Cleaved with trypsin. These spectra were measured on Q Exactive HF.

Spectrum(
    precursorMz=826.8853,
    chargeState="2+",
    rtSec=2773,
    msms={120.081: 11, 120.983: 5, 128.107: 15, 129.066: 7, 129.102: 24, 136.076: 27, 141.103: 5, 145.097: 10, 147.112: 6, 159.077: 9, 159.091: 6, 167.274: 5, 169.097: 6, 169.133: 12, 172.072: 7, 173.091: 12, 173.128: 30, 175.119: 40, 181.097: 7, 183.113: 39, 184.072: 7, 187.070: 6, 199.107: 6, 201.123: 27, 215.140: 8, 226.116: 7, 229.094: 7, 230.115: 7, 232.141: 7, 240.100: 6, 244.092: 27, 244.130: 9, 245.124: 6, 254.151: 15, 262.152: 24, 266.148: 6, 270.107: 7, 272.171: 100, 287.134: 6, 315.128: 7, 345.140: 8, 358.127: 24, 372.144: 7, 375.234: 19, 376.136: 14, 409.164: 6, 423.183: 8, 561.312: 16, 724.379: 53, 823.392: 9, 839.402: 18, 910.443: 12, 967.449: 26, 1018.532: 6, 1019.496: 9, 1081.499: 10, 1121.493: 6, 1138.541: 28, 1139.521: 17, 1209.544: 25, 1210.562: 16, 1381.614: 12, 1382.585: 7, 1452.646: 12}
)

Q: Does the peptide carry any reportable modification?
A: Negative.

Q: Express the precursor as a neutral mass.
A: The m/z less the proton mass (1.00728), all multiplied by 2, is 1651.756 Da.

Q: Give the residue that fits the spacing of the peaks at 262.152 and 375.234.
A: The distance between the peaks is 113.082, which fits the residue mass of leucine or isoleucine (L/I), 113.084.

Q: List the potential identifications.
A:
1) VTAGDAGNGADYWISR (firm)

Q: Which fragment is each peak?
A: y1 175.119, y2 262.152, y3 375.234, y4 561.312, y5 724.379, y6 839.402, y7 910.443, y8 967.449, y9 1081.499, y10 1138.541, y11 1209.544, y13 1381.614, y14 1452.646, b2 201.123, y2-17 245.124, y10-17 1121.493, b2-18 183.113, b3-18 254.151, a2 173.128, AG internal 129.066, TA-28 internal 145.097, DA-28 internal 159.077, GN internal 172.072, TA internal 173.091, DA internal 187.070, GNG internal 229.094, TAG internal 230.115, AGD internal 244.092, AGDA internal 315.128, TAGD internal 345.140, imm(Y) 136.076, imm(W) 159.091

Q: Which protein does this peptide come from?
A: N-acetylglucosaminylphosphatidylinositol deacetylase (AFUA_8G00630, Q4WB08, Aspergillus fumigatus), residues 53 to 68.

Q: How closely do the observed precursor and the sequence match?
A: Computed m/z 826.8868, giving -1.8 ppm error.

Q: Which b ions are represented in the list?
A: b2.

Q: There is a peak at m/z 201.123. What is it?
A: Ion: b2. m/z: 201.123. Corresponds to the first 2 residues (VT), charge 1+.